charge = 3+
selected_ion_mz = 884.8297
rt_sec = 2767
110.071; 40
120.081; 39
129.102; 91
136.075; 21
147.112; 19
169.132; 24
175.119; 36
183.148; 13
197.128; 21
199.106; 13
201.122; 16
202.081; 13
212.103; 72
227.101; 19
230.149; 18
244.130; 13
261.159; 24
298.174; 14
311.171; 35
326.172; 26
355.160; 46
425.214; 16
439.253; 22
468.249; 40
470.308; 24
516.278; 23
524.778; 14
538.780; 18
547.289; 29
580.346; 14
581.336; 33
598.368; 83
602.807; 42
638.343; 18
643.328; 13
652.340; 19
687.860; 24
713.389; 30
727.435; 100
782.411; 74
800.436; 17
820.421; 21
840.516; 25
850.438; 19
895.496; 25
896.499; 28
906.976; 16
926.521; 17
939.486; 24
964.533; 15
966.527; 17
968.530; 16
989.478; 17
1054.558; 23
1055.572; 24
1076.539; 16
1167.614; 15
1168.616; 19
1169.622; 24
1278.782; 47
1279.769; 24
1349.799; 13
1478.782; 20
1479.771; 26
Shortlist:
1. VGTKGPGDNLHQVAPDLLLPEQIIK - fairly confident
Mods: none; Molecular formula: C119H198N32O36; Theoretical neutral mass: 2651.4647 Da; Cleavages seen: 9 of 24; Measured neutral mass: 2651.467 Da; Order taken from the database: V1-L10, P15-L17, P20-I24
Ion assignments: y1 at 147.112; y6 at 727.435; y7 at 840.516; y11 at 1278.782; y12 at 1349.799; b10 at 939.486; b11 at 1076.539; b11²⁺ at 538.780; b12²⁺ at 602.807; b13²⁺ at 652.340; b14²⁺ at 687.860; b17²⁺ at 850.438; b18²⁺ at 906.976; b13-H2O²⁺ at 643.328; a2 at 129.102; a3 at 230.149; int(GPG) at 212.103; int(PDL) at 326.172; int(PEQ) at 355.160; int(PDLL) at 439.253; imm. H at 110.071

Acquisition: Recorded for this sample: run type: standard. The data were collected using HCD fragmentation. Material: synthetic peptides.